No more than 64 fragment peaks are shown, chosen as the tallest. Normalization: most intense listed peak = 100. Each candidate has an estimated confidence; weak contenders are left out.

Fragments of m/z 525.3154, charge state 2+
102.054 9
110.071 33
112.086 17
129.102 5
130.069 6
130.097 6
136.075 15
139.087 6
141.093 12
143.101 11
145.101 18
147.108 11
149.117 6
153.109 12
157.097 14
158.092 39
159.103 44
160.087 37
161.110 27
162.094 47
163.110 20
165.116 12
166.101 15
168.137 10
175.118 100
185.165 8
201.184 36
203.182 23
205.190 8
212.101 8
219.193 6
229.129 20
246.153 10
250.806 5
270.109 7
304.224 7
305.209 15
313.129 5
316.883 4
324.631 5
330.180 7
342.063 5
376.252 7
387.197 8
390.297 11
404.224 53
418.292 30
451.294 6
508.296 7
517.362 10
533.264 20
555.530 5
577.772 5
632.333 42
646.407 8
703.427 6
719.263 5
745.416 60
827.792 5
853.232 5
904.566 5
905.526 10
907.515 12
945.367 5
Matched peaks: 102.054 [immonium E], 112.086 [immonium R-NH3], 158.092 [y1-NH3], 175.118 [y1], 229.129 [y2-NH3], 246.153 [y2], 305.209 [cleaved tag], 330.180 [y3-NH3], 387.197 [y4-NH3], 390.297 [a1], 404.224 [y4], 418.292 [b1], 517.362 [b2], 533.264 [y5], 632.333 [y6], 646.407 [b3], 703.427 [b4]
Possible peptides:
#1 [+304.2054]-IVEGTAR [0.99]
PTMs: an iTRAQ 8-plex tag on the N-terminus; Chemical formula: C38[13C]7H80N13[15N]O14; Theoretical neutral mass: 1048.6184 Da; Mass error: -2.0 ppm; Explained intensity: 39%; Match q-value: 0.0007; Observed mass: 1048.616 Da

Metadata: Material from Phaeodactylum tricornutum was analysed. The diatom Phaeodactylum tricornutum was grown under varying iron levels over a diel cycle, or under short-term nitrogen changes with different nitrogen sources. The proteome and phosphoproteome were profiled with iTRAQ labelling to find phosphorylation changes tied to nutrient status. Recorded for this sample: material: cells. Enzyme used for proteolysis: trypsin. Acquired on LTQ Orbitrap Velos.